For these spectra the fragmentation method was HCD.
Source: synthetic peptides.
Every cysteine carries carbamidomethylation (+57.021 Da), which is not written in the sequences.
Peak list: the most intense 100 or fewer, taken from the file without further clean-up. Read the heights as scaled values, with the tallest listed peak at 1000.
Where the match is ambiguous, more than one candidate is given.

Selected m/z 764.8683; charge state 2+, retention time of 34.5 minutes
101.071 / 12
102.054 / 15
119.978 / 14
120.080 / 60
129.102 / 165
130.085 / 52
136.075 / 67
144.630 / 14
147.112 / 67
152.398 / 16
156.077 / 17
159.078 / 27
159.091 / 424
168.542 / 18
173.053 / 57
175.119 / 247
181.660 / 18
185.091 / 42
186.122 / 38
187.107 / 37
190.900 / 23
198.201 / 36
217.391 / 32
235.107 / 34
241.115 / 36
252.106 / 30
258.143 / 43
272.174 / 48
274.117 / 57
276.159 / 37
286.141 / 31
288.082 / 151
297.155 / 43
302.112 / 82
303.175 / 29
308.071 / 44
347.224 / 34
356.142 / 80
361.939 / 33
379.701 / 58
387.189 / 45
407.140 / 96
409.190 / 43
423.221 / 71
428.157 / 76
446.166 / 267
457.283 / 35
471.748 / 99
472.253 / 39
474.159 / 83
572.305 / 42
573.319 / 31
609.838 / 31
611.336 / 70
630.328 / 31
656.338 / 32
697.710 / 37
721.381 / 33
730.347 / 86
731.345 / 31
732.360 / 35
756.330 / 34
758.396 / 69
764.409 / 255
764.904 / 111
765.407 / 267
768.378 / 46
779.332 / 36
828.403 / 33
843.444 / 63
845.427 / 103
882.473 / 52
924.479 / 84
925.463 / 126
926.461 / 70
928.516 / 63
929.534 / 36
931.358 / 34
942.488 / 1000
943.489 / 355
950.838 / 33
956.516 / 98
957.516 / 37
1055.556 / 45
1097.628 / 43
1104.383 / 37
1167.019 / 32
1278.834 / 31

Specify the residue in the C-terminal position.
R (arginine).

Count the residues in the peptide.
Peptide length = 13 residues.

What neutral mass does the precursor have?
Result 1527.722 Da; calc: (m/z − 1.00728) × 2.

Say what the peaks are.
y1 +R: 175.119
y5: 611.336
y6 +F: 758.396
y6++: 379.701
y7 +S: 845.427
y7++: 423.221
y8 +P: 942.488
y8++: 471.748
y9 +I: 1055.556
b2 +GD: 173.053
b3 +D: 288.082
b4 +W: 474.159
y3-NH3: 409.190
y7-NH3: 828.403
y8-H2O: 924.479
y8-NH3: 925.463
a4: 446.166
int PS: 185.091
int GK: 186.122
int SF: 235.107
int NH: 252.106
int DW-CO: 274.117
int DW: 302.112
imm. F: 120.080
imm. W: 159.091
y8++ isotope: 472.253
y8-NH3 isotope: 926.461
y8 isotope: 943.489

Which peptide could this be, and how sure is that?
* GDDWIPSFGKNHR [99%]